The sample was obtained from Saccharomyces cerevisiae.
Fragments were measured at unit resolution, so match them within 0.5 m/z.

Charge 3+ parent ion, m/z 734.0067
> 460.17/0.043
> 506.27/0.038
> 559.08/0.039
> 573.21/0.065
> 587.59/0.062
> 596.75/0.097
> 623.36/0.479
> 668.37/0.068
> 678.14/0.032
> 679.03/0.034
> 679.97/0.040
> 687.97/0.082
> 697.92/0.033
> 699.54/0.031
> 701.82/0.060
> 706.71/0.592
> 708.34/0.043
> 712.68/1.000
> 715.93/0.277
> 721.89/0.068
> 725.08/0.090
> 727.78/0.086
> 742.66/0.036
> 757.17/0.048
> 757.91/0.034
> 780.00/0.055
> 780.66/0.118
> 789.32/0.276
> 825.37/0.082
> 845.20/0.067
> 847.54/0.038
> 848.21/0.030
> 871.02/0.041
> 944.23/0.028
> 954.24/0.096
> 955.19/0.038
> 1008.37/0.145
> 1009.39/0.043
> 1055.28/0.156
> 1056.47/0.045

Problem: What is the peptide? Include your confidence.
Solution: (tmt)-M(ox)EPELYHTESDYPTSR
Probability: 99%
Other possibilities: none in contention

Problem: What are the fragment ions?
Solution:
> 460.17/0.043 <y(4)>
> 506.27/0.038 <b(2)>
> 559.08/0.039 <?>
> 573.21/0.065 <b(7)^2>
> 587.59/0.062 <?>
> 596.75/0.097 <y(10)^2>
> 623.36/0.479 <y(5)>
> 668.37/0.068 <?>
> 678.14/0.032 <y(11)^2>
> 679.03/0.034 <?>
> 679.97/0.040 <?>
> 687.97/0.082 <b(9)^2>
> 697.92/0.033 <?>
> 699.54/0.031 <?>
> 701.82/0.060 <?>
> 706.71/0.592 <?>
> 708.34/0.043 <?>
> 712.68/1.000 <?>
> 715.93/0.277 <?>
> 721.89/0.068 <?>
> 725.08/0.090 <?>
> 727.78/0.086 <?>
> 742.66/0.036 <?>
> 757.17/0.048 <?>
> 757.91/0.034 <?>
> 780.00/0.055 <?>
> 780.66/0.118 <b(11)-18^2 or b(11)-17^2>
> 789.32/0.276 <b(11)^2>
> 825.37/0.082 <y(7)>
> 845.20/0.067 <b(5)>
> 847.54/0.038 <?>
> 848.21/0.030 <?>
> 871.02/0.041 <b(12)^2>
> 944.23/0.028 <?>
> 954.24/0.096 <y(8)>
> 955.19/0.038 <y(8) iso1>
> 1008.37/0.145 <b(6)>
> 1009.39/0.043 <b(6) iso1>
> 1055.28/0.156 <y(9)>
> 1056.47/0.045 <y(9) iso1>

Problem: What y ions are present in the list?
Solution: y4, y5, y7, y8, y9, y10 and y11.

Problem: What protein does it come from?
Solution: Stress response protein NST1 (NST1, P53935), residues 39 to 54.

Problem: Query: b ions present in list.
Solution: b2, b5, b6, b7, b9, b11 and b12.

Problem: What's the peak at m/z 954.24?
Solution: The ion observed at m/z 954.24 is y(8). It represents the last 8 residues (ESDYPTSR), charge 1+.